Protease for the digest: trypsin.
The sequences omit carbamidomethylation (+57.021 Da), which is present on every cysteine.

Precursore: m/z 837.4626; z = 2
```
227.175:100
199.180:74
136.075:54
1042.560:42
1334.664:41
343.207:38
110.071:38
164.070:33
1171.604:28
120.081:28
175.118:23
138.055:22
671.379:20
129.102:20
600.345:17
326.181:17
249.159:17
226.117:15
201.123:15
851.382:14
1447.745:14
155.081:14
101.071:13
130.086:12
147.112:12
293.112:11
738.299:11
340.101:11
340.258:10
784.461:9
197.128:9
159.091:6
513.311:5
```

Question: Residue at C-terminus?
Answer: Arginine [R].

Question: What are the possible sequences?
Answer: LLIYEGSNLASGIPAR
Assignment confidence: 99%

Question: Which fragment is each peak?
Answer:
Imm-Y: 136.075
y1: 175.118
a2: 199.180
b2: 227.175
YE internal: 293.112
y3-NH3: 326.181
b3: 340.258
y3: 343.207
y5: 513.311
y6: 600.345
y7: 671.379
y8: 784.461
y11: 1042.560
y12: 1171.604
y13: 1334.664
y14: 1447.745

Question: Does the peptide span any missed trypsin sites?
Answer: There are none.

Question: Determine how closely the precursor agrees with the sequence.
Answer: A theoretical m/z of 837.4647 puts the error at -2.5 ppm.